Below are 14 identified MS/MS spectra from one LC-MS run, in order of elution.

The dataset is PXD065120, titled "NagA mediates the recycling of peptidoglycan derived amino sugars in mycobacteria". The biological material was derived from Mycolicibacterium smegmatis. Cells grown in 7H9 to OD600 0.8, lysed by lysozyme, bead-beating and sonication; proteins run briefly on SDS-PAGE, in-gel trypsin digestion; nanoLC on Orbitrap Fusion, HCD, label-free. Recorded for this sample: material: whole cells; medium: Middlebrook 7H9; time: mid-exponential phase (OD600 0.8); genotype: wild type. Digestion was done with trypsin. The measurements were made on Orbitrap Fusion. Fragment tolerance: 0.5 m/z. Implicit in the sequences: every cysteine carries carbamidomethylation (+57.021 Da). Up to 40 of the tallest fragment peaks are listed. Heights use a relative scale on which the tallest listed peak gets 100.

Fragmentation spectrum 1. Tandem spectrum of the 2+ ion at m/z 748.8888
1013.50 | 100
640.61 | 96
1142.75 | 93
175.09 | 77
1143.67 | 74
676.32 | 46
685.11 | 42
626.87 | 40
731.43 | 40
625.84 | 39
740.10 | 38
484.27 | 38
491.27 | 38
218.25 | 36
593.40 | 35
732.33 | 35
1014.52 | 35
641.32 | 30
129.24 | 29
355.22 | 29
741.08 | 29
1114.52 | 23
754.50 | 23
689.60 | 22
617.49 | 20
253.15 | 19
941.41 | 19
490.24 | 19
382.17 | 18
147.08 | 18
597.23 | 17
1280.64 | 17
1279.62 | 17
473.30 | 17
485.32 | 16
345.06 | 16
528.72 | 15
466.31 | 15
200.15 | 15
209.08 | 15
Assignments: 147.08 y1, 218.25 y2, 355.22 y3, 484.27 y4, 754.50 b6, 1013.50 b9, 1142.75 b10, 1279.62 b11, 640.61 b11^2, 129.24 y1-18, 200.15 y2-18, 466.31 y4-18, 253.15 b2-17, 382.17 b3-17, 740.10 precursor-18^2, 485.32 y4 13C, 1014.52 b9 13C, 1143.67 b10 13C, 1280.64 b11 13C
Sequence: LRELIESGDEHAK
Probability: 99%

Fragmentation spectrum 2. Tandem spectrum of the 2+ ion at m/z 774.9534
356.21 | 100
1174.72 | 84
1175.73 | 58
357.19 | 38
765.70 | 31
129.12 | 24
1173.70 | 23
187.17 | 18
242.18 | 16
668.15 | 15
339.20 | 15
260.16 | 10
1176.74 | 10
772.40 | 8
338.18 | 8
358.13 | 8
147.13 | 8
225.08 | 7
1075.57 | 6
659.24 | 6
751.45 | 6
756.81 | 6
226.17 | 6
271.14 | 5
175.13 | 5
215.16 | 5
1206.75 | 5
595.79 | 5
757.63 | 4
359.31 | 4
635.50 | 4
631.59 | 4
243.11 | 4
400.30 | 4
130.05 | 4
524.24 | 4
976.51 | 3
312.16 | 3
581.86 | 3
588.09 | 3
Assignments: 147.13 y1, 260.16 y2, 635.50 y5, 1206.75 y10, 668.15 y11^2, 215.16 b2, 400.30 b4, 129.12 y1-18, 242.18 y2-18, 1173.70 b10-17, 187.17 a2, 765.70 precursor-18^2
Sequence: TIKGEQKEYLVLK
Probability: 99%

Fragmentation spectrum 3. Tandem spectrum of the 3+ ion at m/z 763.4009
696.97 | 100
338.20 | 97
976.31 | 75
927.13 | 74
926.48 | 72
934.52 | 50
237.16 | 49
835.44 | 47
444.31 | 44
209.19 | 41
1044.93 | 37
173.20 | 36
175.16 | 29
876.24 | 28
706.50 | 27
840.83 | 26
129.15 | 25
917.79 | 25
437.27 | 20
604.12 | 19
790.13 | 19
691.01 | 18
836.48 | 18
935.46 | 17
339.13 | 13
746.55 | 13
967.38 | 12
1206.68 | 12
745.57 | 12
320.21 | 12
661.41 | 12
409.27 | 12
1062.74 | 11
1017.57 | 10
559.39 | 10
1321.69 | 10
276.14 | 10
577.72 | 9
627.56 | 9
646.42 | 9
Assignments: 175.16 y1, 444.31 y4, 559.39 y5, 706.50 y6, 835.44 y7, 934.52 y8, 1062.74 y9, 1206.68 y11, 604.12 y11^2, 1321.69 y12, 661.41 y12^2, 790.13 y14^2, 840.83 y15^2, 876.24 y16^2, 926.48 y17^2, 976.31 y18^2, 1044.93 y19^2, 696.97 y19^3, 338.20 b3, 437.27 b4, 320.21 b3-18, 173.20 a2, 409.27 a4, 836.48 y7 13C, 935.46 y8 13C
Sequence: TVHVTATKEDGSKVEFDAVVR
Probability: 99%

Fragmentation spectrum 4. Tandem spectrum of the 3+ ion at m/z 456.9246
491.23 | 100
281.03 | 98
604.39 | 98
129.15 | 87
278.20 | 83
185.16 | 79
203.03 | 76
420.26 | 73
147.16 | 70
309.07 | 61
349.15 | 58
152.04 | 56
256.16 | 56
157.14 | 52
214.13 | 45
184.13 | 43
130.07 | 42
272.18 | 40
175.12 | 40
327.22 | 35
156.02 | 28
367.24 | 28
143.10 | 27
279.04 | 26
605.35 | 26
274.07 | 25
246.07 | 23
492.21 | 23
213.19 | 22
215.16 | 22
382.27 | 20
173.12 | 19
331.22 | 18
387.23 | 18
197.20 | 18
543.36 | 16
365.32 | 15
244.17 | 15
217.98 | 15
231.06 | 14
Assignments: 175.12 y1, 331.22 y2, 185.16 b2, 256.16 a3, 157.14 a2 or y1-18, 543.36 y4 or y9^2
Sequence: IAVITVNDPDRR
Probability: 90%

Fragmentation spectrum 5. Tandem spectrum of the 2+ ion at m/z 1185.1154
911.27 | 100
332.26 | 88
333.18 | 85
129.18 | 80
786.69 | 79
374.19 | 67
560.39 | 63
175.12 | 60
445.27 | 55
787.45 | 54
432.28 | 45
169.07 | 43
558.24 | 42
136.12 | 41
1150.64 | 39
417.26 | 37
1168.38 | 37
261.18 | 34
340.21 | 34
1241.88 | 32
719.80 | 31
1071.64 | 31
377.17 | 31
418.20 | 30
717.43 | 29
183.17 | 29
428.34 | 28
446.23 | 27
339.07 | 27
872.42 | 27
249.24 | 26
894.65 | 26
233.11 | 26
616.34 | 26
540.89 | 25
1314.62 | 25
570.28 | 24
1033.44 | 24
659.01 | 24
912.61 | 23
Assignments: 560.39 y6, 786.69 y8, 169.07 b2, 332.26 b3, 445.27 b4, 558.24 b5, 872.42 b8, 129.18 y1-18, 417.26 a4, 428.34 y4-18 or b4-17, 136.12 immonium Y
Sequence: APYILGEKPSPLESTPEGGLGEK
Probability: 90%

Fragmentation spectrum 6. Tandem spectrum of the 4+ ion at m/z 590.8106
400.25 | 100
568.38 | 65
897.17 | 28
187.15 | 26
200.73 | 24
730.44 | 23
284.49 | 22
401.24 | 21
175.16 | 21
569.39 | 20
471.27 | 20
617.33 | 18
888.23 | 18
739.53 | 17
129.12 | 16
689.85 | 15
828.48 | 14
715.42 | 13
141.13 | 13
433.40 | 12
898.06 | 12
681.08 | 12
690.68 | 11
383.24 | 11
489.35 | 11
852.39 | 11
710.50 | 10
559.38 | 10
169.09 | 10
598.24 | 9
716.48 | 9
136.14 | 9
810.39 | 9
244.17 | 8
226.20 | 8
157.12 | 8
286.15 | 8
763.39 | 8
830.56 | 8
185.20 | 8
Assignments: 175.16 y1, 400.25 y3, 200.73 y3^2, 471.27 y4, 568.38 y5, 710.50 y14^2, 715.42 b7, 828.48 b8, 689.85 b14^2, 739.53 b15^2, 897.17 b18^2, 157.12 y1-18, 286.15 y2-17, 383.24 y3-17, 598.24 b6-18, 810.39 b8-18, 730.44 b15-18^2, 830.56 b17-18^2, 888.23 b18-18^2, 401.24 y3 13C, 569.39 y5 13C
Sequence: EDGAKDVIIAATHGVLSDPAPQR
Probability: 90%

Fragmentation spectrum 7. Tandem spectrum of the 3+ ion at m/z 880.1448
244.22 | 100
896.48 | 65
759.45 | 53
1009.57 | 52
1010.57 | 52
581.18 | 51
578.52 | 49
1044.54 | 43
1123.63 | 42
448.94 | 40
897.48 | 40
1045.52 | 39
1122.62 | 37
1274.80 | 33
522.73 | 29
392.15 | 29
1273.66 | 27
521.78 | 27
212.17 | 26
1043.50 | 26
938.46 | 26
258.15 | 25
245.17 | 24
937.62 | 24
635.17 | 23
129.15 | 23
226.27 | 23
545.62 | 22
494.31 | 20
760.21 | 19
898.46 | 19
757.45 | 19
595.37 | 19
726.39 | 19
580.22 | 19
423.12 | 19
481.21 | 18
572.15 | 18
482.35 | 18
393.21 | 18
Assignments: 244.22 y2, 937.62 y9, 423.12 b4, 212.17 b4^2, 494.31 b5, 581.18 b6, 896.48 b9, 448.94 b9^2, 1009.57 b10, 1122.62 b11, 129.15 y1-18, 226.27 y2-18, 757.45 b16-18^2, 897.48 b9 13C
Sequence: IGHDASSLDLLPGGPTAVVTTHAAIPK
Probability: 90%

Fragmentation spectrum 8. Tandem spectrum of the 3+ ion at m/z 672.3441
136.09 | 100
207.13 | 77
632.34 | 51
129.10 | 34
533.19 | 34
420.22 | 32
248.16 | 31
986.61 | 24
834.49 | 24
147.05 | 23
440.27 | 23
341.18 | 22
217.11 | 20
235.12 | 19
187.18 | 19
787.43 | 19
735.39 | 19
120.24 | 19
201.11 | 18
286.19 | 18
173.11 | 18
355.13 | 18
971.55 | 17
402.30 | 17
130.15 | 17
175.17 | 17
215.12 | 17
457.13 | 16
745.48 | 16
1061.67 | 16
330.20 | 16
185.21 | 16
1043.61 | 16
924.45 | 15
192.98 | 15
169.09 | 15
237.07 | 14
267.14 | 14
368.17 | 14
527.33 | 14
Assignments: 147.05 y1, 248.16 y2, 420.22 y4, 533.19 y5, 267.14 y5^2, 632.34 y6, 745.48 y7, 129.10 y1-18, 735.39 b7-18
Sequence: LPQDVSLEGDDTIVIGDTK
Probability: 90%

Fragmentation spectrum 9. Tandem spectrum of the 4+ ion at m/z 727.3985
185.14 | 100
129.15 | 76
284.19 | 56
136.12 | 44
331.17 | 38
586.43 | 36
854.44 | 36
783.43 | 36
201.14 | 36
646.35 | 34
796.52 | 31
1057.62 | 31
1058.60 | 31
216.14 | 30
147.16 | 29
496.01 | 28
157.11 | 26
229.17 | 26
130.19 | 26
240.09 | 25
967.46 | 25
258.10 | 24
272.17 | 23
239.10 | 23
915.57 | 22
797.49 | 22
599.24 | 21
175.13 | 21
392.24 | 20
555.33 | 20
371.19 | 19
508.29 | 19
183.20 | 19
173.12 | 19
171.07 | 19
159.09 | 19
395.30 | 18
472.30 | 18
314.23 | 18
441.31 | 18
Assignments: 147.16 y1, 646.35 y6, 783.43 y7, 392.24 y7^2, 854.44 y8, 967.46 y9, 216.14 b2, 472.30 b8^2, 129.15 y1-18, 258.10 y2-18, 371.19 y3-18, 441.31 b4-17, 915.57 a8, 586.43 b5 or b10^2
Sequence: KSIEKLEDLDLVSQDLLIAHAGELEK
Probability: 90%

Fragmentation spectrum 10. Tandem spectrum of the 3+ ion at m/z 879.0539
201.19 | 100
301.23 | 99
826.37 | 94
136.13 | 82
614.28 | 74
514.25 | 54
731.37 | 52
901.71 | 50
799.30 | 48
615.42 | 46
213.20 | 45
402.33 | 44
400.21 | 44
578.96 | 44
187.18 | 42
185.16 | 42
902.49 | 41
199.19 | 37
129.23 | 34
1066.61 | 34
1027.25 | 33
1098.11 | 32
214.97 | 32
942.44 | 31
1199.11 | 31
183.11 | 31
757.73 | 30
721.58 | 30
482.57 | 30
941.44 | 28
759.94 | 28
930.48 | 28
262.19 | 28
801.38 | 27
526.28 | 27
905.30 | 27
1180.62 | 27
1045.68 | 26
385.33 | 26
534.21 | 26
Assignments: 301.23 y3, 402.33 y4, 614.28 y6, 826.37 y8, 941.44 y9, 1027.25 b8, 514.25 b8^2, 905.30 b14^2, 385.33 y4-17, 201.19 a2, 136.13 immonium Y
Sequence: EVPEDRWDIDEFYDPDPDTPGK
Probability: 90%

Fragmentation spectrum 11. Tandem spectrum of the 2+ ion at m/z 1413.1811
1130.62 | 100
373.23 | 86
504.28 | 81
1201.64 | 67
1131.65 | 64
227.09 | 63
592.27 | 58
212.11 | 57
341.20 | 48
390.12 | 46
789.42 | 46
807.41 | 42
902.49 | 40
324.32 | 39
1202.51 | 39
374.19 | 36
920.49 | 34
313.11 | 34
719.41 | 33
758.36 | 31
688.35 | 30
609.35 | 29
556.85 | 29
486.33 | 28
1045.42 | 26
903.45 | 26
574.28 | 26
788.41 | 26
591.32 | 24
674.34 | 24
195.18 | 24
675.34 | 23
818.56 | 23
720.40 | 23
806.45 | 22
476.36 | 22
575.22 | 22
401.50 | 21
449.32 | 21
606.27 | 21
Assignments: 373.23 y3, 719.41 y6, 818.56 y7, 1130.62 y10, 1201.64 y11, 212.11 b2, 341.20 b3, 591.32 b5, 807.41 b7, 920.49 b8, 195.18 b2-17, 574.28 b5-17, 688.35 b6-18, 789.42 b7-18, 902.49 b8-18, 313.11 a3, 476.36 a4, 486.33 y4-18 or b4-18, 504.28 y4 or b4, 1131.65 y10 13C, 1202.51 y11 13C
Sequence: NPEYSDTLYVTELVAPNTVNTMPEK
Probability: 90%

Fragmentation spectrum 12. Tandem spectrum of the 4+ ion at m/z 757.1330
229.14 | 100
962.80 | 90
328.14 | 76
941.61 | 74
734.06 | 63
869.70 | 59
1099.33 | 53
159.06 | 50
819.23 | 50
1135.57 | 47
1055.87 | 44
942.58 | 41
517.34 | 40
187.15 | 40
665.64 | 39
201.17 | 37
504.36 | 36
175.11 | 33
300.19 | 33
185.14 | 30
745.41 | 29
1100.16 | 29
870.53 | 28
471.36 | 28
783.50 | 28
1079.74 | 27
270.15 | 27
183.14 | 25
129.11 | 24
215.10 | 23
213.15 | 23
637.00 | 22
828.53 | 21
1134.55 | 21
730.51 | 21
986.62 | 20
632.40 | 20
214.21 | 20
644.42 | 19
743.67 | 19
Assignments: 175.11 y1, 517.34 y5, 632.40 y6, 745.41 y7, 941.61 y9, 471.36 y9^2, 1135.57 y11, 637.00 y12^2, 665.64 y13^2, 734.06 y14^2, 783.50 y15^2, 819.23 y16^2, 869.70 y17^2, 962.80 y18^2, 1055.87 y19^2, 1099.33 y20^2, 1134.55 y21^2, 229.14 b2, 328.14 b3, 201.17 a2, 300.19 a3, 159.06 immonium W, 942.58 y9 13C
Sequence: IDVLDAMASWWTAVHGHGHPVLDAAISR
Probability: 99%

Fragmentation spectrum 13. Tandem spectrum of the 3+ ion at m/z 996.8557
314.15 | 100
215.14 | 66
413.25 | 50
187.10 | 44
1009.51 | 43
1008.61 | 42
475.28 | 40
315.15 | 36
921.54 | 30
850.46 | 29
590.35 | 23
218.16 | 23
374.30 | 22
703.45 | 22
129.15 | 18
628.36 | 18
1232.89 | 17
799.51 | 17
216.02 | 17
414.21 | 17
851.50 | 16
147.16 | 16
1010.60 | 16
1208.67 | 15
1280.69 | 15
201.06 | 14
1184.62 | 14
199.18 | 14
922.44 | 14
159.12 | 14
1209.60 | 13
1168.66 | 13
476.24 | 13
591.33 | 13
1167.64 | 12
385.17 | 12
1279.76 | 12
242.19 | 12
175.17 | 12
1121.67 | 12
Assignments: 147.16 y1, 218.16 y2, 159.12 y3^2, 374.30 y4, 475.28 y5, 590.35 y6, 703.45 y7, 850.46 y8, 921.54 y9, 1008.61 y10, 1121.67 y11, 1208.67 y12, 1279.76 y13, 1167.64 y23^2, 215.14 b2, 314.15 b3, 413.25 b4, 129.15 y1-18, 201.06 y2-17, 187.10 a2, 414.21 b4 13C, 476.24 y5 13C, 851.50 y8 13C, 922.44 y9 13C, 1209.60 y12 13C
Sequence: DVVVLEADQDRIDAGLASISAFLDTGVAK
Probability: 99%

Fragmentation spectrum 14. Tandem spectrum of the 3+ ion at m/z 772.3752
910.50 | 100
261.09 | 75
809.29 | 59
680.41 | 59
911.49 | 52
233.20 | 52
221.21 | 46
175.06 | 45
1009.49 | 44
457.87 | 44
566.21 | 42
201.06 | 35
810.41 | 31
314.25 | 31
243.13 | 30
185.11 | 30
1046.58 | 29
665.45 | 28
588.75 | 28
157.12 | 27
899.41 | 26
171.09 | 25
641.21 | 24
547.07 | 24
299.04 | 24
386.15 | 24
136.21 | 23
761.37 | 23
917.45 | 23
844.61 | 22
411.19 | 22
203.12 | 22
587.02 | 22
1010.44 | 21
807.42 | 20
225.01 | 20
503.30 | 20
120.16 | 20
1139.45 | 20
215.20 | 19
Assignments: 175.06 y1, 566.21 y4, 680.41 y5, 809.29 y6, 910.50 y7, 1009.49 y8, 261.09 b2, 157.12 y1-18, 386.15 y3-17, 243.13 b2-18, 917.45 b8-18, 233.20 a2, 136.21 immonium Y, 810.41 y6 13C, 911.49 y7 13C, 1010.44 y8 13C
Sequence: FLLAEMETELEVTENYIDR
Probability: 90%